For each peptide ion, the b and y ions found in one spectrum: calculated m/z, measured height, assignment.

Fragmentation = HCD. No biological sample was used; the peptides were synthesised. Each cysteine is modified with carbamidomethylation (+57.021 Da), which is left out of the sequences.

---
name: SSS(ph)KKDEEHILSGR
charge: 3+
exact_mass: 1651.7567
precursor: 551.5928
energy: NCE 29
ions:
  175.071: 10  # b2
  175.119: 4  # y1
  232.140: 3  # y2
  319.172: 24  # y3
  341.703: 27  # y6++
  342.070: 2  # b3
  406.225: 13  # y7++
  432.257: 100  # y4
  470.746: 15  # y8++
  528.259: 15  # y9++
  545.341: 61  # y5
  554.719: 19  # b9++
  592.307: 44  # y10++
  611.261: 11  # b10++
  656.354: 62  # y11++
  667.803: 4  # b11++
  811.442: 4  # y7
  940.485: 4  # y8
  1055.512: 6  # y9

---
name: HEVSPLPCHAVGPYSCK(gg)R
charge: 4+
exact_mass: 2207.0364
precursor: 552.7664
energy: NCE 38
ions:
  175.119: 25  # y1
  227.108: 4  # b4++
  267.109: 55  # b2
  275.635: 7  # b5++
  366.177: 19  # b3
  417.257: 20  # y2
  453.209: 97  # b4
  462.721: 5  # y6++
  491.232: 5  # y7++
  529.248: 41  # b9++
  550.262: 11  # b5
  564.766: 48  # b10++
  577.287: 42  # y3
  614.301: 17  # b11++
  642.811: 59  # b12++
  644.814: 5  # y10++
  663.346: 42  # b6
  664.320: 100  # y4
  773.356: 13  # y12++
  827.383: 36  # y5
  920.429: 26  # b8
  924.436: 22  # y6
  981.457: 41  # y7
  1080.526: 20  # y8
  1151.563: 16  # y9

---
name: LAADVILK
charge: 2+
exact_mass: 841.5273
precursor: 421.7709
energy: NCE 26
ions:
  147.113: 7  # y1
  185.128: 42  # b2
  256.166: 2  # b3
  260.197: 16  # y2
  371.193: 1  # b4
  373.281: 8  # y3
  470.261: 10  # b5
  472.349: 12  # y4
  583.345: 4  # b6
  587.376: 12  # y5
  658.413: 100  # y6
  729.451: 80  # y7

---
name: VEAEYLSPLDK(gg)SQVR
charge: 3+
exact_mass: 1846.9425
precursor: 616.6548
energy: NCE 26
ions:
  175.119: 6  # y1
  229.118: 74  # b2
  274.187: 4  # y2
  300.155: 13  # b3
  366.212: 3  # y5++
  402.246: 4  # y3
  423.725: 5  # y6++
  429.198: 7  # b4
  480.267: 1  # y7++
  489.278: 12  # y4
  528.793: 64  # y8++
  572.309: 46  # y9++
  592.261: 4  # b5
  628.852: 20  # y10++
  705.345: 4  # b6
  710.383: 36  # y11++
  731.416: 9  # y5
  774.904: 19  # y12++
  792.377: 4  # b7
  810.423: 100  # y13++
  846.443: 17  # y6
  874.944: 25  # y14++
  889.430: 1  # b8
  959.527: 5  # y7
  1056.580: 56  # y8
  1143.612: 32  # y9
  1256.696: 5  # y10
  1419.759: 1  # y11